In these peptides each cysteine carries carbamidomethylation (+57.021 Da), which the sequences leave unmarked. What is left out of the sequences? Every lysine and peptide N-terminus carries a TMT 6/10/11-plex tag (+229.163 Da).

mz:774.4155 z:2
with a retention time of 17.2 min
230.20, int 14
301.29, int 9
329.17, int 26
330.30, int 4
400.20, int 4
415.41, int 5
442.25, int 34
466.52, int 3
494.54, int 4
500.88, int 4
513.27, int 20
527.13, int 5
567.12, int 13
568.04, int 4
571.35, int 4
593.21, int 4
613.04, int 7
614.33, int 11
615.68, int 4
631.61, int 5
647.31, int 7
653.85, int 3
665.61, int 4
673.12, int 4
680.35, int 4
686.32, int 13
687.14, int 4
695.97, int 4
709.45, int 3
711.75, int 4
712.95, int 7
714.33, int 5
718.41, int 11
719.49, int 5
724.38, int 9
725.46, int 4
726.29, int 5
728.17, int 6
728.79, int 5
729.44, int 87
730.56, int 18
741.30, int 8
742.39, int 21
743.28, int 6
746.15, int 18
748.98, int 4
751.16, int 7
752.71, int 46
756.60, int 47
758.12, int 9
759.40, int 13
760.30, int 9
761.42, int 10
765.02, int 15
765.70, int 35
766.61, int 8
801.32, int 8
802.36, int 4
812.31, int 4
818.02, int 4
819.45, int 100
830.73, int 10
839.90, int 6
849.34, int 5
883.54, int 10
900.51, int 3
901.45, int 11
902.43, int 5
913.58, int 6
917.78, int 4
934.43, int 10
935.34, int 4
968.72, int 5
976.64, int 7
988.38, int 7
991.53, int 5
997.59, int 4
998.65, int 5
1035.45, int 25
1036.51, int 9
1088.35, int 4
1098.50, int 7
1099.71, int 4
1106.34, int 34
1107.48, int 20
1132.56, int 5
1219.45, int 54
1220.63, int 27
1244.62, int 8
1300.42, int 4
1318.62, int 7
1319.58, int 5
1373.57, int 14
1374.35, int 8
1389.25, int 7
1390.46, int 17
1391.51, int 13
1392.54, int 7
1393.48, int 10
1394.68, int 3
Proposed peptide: VLATDTASQQER
Match confidence: high, 99%
Chemical formula: C61[13C]4H111N18[15N]O24; Calculated monoisotopic mass: 1546.8154 Da; Protein: Paralemmin-1 (Palm, Q9Z0P4); Protein positions: 3-14; Species: Mus musculus; Stretches of unproven order: none
Identified fragments: y7 819.45; b5 729.44; y11 1219.45; precursor-H2O(2+) 765.70; y10 1106.34; b2 442.25; y11+i 1220.63; b1 329.17; y9 1035.45; b3 513.27; y10+i 1107.48; b5+i 730.56; b11 1373.57; y6 718.41; b4 614.33; b7 901.45; y8 934.43; b7-H2O 883.54; y9+i 1036.51; a1 301.29; b10 1244.62; y7-H2O 801.32; y5 647.31; b8 988.38; b9-H2O 1098.50; y6+i 719.49; b7+i 902.43; y8+i 935.34; y10-H2O 1088.35

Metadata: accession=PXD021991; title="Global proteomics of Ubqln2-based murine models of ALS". The study's record names Homo sapiens and Mus musculus. Conditions of this sample: material: hippocampus; tmt channels: Ubqln2 knockout and wild type littermates mixed; method: TMT10-plex SPS-MS3, Orbitrap Fusion; fraction: 1. Digestion enzyme: trypsin. MS/MS fragmentation: CID. Low-resolution MS/MS; allow 0.5 m/z on fragment masses.